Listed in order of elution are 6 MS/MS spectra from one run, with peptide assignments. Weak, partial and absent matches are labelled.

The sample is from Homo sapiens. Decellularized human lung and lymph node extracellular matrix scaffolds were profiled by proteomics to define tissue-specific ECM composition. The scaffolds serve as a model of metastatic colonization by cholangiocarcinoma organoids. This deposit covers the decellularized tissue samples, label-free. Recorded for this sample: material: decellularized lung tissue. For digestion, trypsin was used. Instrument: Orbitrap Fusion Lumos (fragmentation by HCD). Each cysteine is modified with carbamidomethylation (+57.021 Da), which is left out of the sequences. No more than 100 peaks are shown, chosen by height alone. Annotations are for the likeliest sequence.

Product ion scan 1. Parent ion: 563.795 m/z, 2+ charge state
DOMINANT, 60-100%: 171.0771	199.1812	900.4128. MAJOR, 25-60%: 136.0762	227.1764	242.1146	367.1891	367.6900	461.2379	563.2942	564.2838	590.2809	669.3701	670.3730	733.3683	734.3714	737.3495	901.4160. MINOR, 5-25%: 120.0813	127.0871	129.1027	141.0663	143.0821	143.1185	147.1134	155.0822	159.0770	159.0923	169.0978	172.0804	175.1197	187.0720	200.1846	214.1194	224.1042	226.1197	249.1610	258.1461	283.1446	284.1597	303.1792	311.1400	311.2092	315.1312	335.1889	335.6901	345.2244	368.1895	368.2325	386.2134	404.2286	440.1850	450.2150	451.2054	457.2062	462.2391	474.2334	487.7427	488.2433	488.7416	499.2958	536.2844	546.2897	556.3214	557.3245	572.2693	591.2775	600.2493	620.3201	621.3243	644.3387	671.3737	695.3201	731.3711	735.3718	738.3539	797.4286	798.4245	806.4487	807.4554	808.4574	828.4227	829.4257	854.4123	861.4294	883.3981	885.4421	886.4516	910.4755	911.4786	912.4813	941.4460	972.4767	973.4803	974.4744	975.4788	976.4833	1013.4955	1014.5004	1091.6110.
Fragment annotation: 147.1134: y1 +K, 461.2379: y4 +GQE, 590.2809: y5 +E, 737.3495: y6 +F, 900.4128: y7 +Y, 1013.4955: y8 +L, 227.1764: b2 +LL, 129.1027: y1-18, 258.1461: y2-18, 572.2693: y5-18, 199.1812: a2, 315.1312: int. EGQ, 440.1850: int. YFE, 120.0813: imm F, 136.0762: imm Y, 200.1846: a2 M+1, 462.2391: y4 M+1, 738.3539: y6 M+1, 901.4160: y7 M+1, 1014.5004: y8 M+1
Interpretation: LLYFEGQEK (prob. 0.99)
Cleavages seen: 6 of 8; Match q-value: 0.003

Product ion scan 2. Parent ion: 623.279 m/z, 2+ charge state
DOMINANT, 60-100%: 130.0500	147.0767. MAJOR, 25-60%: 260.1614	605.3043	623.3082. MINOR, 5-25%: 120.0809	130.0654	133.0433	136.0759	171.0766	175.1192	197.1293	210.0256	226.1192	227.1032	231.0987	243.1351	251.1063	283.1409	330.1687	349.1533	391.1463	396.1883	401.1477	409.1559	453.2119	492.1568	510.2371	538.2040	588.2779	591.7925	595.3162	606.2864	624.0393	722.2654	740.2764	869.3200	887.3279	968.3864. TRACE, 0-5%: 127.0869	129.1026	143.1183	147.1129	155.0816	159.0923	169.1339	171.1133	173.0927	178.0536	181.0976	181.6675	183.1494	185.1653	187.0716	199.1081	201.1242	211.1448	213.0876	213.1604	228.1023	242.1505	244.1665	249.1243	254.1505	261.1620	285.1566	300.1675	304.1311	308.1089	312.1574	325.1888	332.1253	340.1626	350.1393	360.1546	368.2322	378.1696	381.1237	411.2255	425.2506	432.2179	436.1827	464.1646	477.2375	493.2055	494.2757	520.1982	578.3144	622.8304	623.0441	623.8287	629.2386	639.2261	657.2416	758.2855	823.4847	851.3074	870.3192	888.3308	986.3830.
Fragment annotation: 147.0767: y1 +Q, 260.1614: y2 +L, 187.0716: b2 +EG, 350.1393: b3 +Y, 657.2416: b5 +CF, 758.2855: b6 +T, 887.3279: b7 +E, 986.3830: b8 +V, 130.0500: y1-17, 242.1505: y2-18, 243.1351: y2-17, 332.1253: b3-18, 492.1568: b4-18, 639.2261: b5-18, 740.2764: b6-18, 869.3200: b7-18, 968.3864: b8-18, 629.2386: a5, 185.1653: int. VL-28, 213.0876: int. TE-18, 213.1604: int. VL, 231.0987: int. TE, 249.1243: int. FT, 308.1089: int. CF, 312.1574: int. TEV-18, 330.1687: int. TEV, 360.1546: int. FTE-18, 378.1696: int. FTE, 381.1237: int. GYC, 391.1463: int. CFT-18, 409.1559: int. CFT, 477.2375: int. FTEV, 120.0809: imm F, 133.0433: imm C(cam), 136.0759: imm Y, 261.1620: y2 M+1, 870.3192: b7-18 M+1, 888.3308: b7 M+1
Interpretation: EGYCFTEVLQ (prob. 0.99)
Cleavages seen: 7 of 9; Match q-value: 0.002

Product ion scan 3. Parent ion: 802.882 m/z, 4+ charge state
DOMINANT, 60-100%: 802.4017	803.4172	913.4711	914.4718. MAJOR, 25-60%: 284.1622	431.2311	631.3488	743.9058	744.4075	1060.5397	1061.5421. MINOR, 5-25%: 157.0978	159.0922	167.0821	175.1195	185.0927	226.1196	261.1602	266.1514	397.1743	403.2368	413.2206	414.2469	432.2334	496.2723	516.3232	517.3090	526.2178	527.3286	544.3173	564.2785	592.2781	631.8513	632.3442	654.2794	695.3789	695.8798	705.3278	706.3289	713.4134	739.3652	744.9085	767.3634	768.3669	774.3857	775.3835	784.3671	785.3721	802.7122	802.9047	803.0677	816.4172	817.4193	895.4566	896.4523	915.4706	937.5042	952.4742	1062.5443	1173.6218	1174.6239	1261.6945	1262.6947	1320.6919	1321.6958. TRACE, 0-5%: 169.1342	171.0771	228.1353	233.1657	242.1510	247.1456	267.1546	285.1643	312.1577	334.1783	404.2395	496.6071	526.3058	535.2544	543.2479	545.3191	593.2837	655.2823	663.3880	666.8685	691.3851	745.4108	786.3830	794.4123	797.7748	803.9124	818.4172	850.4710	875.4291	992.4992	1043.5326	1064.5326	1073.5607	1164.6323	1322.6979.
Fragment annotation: 175.1195: y1 +R, 414.2469: y4 +PAA, 527.3286: y5 +L, 713.4134: y6 +W, 850.4710: y7 +H, 284.1622: y7^3, 937.5042: y8 +S, 1164.6323: y11 +GGL, 1261.6945: y12 +P, 631.3488: y12^2, 666.8685: y13^2 +A, 695.3789: y14^2 +G, 743.9058: y15^2 +P, 496.2723: y15^3, 564.2785: b5, 1064.5326: y20-18^2, 226.1196: int. PGA, 228.1353: int. GGL, 159.0922: imm W, 496.6071: y15^3 M+1, 631.8513: y12^2 M+1, 695.8798: y14^2 M+1, 744.4075: y15^2 M+1, 744.9085: y15^2 M+2, 745.4108: y15^2 M+3, 1262.6947: y12 M+1
Interpretation: FN(deam)STLGPSEEQEESWPGAPGGLSHWLPAAR (prob. 0.90)
Cleavages seen: 12 of 29

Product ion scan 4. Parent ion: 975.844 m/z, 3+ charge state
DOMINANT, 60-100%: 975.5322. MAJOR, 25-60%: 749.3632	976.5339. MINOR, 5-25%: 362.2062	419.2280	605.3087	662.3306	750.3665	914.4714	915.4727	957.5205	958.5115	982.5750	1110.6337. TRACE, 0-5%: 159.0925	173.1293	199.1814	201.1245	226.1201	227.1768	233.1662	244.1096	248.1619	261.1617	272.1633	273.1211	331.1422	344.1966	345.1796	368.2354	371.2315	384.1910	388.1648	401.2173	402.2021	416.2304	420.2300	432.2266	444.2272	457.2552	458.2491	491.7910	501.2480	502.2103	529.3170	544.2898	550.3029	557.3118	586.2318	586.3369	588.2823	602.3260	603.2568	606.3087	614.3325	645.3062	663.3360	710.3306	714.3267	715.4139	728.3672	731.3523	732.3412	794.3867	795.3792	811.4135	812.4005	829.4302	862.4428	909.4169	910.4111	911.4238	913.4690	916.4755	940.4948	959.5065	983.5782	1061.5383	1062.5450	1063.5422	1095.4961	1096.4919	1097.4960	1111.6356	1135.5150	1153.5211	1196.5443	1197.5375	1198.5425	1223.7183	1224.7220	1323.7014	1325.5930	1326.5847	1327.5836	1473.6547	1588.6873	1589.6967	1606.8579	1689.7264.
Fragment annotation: 432.2266: y4, 602.3260: y6 +GL, 715.4139: y7 +L, 982.5750: y10 +PGI, 491.7910: y10^2, 1110.6337: y12 +GA, 1223.7183: y13 +L, 1153.5211: b14, 1135.5150: b14-18, 983.5782: y10 M+1, 1111.6356: y12 M+1, 1224.7220: y13 M+1
Interpretation: GPSGEAGTAGPP(ox)GTPGPQGLLGAPGILGLP(ox)GSR (prob. 0.20) / GPSGEAGTAGPP(ox)GTPGPQGLLGAP(ox)GILGLPGSR (prob. 0.15)

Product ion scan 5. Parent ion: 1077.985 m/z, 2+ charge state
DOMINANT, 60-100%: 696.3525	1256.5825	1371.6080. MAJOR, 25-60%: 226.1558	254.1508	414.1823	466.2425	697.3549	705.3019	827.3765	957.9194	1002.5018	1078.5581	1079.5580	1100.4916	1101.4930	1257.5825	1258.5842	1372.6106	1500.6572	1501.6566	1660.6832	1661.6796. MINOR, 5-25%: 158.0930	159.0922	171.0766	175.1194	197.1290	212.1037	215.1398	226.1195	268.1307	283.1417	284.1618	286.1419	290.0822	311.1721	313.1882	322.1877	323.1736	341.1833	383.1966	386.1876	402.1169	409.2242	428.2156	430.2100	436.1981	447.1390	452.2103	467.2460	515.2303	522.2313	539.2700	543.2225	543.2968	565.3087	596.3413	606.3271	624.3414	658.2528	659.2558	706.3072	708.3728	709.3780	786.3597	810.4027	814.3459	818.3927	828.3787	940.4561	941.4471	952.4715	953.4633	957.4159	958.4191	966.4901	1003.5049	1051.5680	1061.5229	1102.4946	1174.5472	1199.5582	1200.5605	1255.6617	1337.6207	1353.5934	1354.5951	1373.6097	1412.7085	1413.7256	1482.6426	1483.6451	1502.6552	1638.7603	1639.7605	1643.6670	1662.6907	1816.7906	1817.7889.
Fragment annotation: 175.1194: y1 +R, 322.1877: y2 +F, 409.2242: y3 +S, 466.2425: y4 +G, 565.3087: y5 +V, 827.3765: y7 +N(deam)M(ox), 940.4561: y8 +I, 1100.4916: y9 +C, 1199.5582: y10 +V, 1256.5825: y11 +G, 158.0930: y1-17, 1353.5934: y12-17, 1482.6426: y13-17, 215.1398: a2, 254.1508: int. PGV, 414.1823: int. PGVC, 430.2100: int. GVCI, 543.2225: int. PGVCE, 467.2460: y4 M+1, 828.3787: y7 M+1, 1101.4930: y9 M+1, 1102.4946: y9 M+2, 1200.5605: y10 M+1, 1257.5825: y11 M+1, 1258.5842: y11 M+2, 1354.5951: y12-17 M+1, 1483.6451: y13-17 M+1
Interpretation: EIPGVCENGVCIN(deam)M(ox)VGSFR (prob. 0.99)
Cleavages seen: 10 of 18; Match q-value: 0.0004

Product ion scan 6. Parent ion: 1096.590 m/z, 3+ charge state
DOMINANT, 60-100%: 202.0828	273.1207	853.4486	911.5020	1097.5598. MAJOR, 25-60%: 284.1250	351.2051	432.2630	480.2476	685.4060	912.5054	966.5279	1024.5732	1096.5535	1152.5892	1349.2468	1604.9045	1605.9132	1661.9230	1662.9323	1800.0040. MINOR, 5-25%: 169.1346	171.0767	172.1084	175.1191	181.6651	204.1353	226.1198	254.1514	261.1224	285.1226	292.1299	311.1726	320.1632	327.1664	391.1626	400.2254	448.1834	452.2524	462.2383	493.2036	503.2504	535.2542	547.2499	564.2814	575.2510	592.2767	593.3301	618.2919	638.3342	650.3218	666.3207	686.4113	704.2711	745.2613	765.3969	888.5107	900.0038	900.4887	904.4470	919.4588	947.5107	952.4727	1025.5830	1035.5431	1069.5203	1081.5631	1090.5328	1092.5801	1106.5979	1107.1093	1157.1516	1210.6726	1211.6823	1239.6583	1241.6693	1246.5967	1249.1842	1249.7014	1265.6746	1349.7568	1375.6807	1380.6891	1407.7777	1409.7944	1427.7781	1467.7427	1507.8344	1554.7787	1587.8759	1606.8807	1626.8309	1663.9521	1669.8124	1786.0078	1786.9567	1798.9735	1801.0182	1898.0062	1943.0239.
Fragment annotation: 432.2630: y3 +WVK, 685.4060: y6 +GPV, 911.5020: y8 +PE, 1024.5732: y9 +L, 1210.6726: y11 +SV, 1507.8344: y14 +PTV, 1604.9045: y15 +P, 1661.9230: y16 +G, 1798.9735: y17 +H, 900.0038: y17^2, 1106.5979: y21^2, 1249.1842: y24^2 +SVV, 202.0828: b2 +SN, 273.1207: b3 +A, 493.2036: b5 +YG, 592.2767: b6 +V, 1626.8309: b16, 1587.8759: y15-17, 575.2510: b6-17, 564.2814: a6, 254.1514: int. GPV, 284.1250: int. PEG, 292.1299: int. AYG, 320.1632: int. YGV, 480.2476: int. PEGPV, 666.3207: int. PEGPVW, 686.4113: y6 M+1, 912.5054: y8 M+1, 1025.5830: y9 M+1, 1107.1093: y21^2 M+1, 1211.6823: y11 M+1, 1605.9132: y15 M+1, 1662.9323: y16 M+1
Interpretation: SNAYGVAQSVVNLSVHGPPTVSVLPEGPVWVK (prob. 0.90)
Cleavages seen: 15 of 31; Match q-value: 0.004